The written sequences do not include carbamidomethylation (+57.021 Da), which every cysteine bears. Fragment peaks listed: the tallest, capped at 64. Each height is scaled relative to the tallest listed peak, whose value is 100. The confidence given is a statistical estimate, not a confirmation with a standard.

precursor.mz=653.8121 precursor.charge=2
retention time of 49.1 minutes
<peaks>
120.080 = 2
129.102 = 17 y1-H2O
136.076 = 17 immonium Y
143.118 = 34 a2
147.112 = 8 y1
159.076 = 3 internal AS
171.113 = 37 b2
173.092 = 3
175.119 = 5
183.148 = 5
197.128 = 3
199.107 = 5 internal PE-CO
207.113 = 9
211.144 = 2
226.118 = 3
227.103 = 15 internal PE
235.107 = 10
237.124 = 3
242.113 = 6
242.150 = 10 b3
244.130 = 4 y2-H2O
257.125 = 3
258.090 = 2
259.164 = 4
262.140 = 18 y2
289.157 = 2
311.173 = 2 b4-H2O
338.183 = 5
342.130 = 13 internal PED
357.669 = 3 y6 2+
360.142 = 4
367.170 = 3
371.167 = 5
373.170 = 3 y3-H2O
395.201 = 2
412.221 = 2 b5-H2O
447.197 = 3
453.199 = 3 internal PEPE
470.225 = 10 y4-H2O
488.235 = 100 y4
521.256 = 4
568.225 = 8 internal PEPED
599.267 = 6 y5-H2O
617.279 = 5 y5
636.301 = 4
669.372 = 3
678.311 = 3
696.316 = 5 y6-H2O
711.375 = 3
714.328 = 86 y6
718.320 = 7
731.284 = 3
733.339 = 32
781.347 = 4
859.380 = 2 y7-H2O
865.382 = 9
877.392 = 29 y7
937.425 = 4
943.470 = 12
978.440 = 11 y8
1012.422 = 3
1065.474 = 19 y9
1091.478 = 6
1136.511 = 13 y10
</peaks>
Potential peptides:
1) GLASTYPEPEDK, near certain
Formula: C57H87N13O22
Calculated monoisotopic mass: 1305.6089 Da
Intensity explained: 73%
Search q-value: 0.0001
Measured neutral mass: 1305.610 Da

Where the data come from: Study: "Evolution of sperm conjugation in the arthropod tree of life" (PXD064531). Recorded for this sample: organism: Cuerna striata; material: spermatostyles (pooled from several males); extract: SDS-PAGE gel slice, in-gel tryptic digest; fraction: gel slice 3. Protease used: trypsin. These spectra were measured on Orbitrap Fusion Lumos.